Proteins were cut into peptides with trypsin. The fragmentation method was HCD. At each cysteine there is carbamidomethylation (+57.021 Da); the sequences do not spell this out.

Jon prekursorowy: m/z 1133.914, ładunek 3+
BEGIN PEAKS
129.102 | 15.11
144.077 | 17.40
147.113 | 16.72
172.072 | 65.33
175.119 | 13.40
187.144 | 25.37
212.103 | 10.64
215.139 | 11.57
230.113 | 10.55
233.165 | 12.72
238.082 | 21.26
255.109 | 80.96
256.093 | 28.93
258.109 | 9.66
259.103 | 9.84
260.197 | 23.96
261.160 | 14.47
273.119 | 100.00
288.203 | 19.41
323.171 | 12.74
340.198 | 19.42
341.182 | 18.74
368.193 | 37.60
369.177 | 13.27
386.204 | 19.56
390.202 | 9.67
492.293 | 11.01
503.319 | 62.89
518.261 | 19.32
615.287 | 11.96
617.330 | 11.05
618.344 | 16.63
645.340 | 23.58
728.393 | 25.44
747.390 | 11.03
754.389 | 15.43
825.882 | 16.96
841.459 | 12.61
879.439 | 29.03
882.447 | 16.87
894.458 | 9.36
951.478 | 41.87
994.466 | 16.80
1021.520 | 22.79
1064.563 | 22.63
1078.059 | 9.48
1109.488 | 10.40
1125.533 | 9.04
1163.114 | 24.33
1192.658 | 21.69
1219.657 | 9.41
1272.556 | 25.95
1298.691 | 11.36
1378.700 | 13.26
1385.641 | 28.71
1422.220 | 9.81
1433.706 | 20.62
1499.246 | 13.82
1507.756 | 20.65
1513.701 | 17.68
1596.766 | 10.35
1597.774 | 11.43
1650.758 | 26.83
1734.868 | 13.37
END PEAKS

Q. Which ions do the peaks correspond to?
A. 147.113 y1 +K | 260.197 y2 +L | 503.319 y5 +GSV | 618.344 y6 +D | 747.390 y7 +E | 894.458 y8 +F | 951.478 y9 +G | 1064.563 y10 +L | 1192.658 y11 +K | 1734.868 y16 | 1021.520 y19^2 +HAV | 1078.059 y20^2 +I | 1163.114 y22^2 +GL | 1219.657 y23^2 +I | 1298.691 y25^2 +GT | 1378.700 y26^2 +C | 1422.220 y27^2 +S | 1507.756 y29^2 +GN | 172.072 b1 +[+43.0058]-Q | 273.119 b2 +T | 386.204 b3 +I | 129.102 y1-H2O | 215.139 y4-NH3^2 | 645.340 y12-H2O^2 | 1499.246 y29-NH3^2 | 255.109 b2-H2O | 256.093 b2-NH3 | 368.193 b3-H2O | 369.177 b3-NH3 | 144.077 a1 | 259.103 int. GNS

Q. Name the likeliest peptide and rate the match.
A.
1. [+43.0058]-QTIGNSCGTIGLIHAVANNQDKLGFEDGSVLK | firm

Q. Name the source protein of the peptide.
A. Ubiquitin carboxyl-terminal hydrolase isozyme L1 (UCHL1, P09936), residues 84 to 115.

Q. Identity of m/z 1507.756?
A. m/z 1507.756 is y29^2: the last 29 residues (GNSCGTIGLIHAVANNQDKLGFEDGSVLK), charge 2+.